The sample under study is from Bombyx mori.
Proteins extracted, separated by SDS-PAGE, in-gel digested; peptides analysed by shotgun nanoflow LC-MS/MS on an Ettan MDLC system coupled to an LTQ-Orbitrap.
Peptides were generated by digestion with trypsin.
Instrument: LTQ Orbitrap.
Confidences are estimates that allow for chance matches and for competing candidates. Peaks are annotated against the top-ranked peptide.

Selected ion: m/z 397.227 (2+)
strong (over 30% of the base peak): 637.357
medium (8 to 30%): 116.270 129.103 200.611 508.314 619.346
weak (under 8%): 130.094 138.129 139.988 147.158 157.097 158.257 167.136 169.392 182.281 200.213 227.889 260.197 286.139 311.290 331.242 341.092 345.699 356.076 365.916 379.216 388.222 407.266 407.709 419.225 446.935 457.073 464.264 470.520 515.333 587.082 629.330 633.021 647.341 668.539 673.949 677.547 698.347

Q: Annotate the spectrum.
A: y_2 +LK (260.197); y_3 +F (407.266); y_4 +T (508.314); y_5 +E (637.357); b_2 +GV (157.097); b_3 +E (286.139); b_6 +TFL (647.341); y_5-H2O (619.346); b_6-H2O (629.330); a_2 (129.103); p-H2O++ (388.222)

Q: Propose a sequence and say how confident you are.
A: GVETFLK
Conf.: near certain
Other candidates: none close

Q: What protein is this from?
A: Apolipophorins (A0A8R2AHC4), residues 2026 to 2032 (other genes whose proteins hold it: 2).

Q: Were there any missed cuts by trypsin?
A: The peptide contains none.

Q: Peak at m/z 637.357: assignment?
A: It is y_5 at m/z 637.357: the last 5 residues (ETFLK), charge 1+.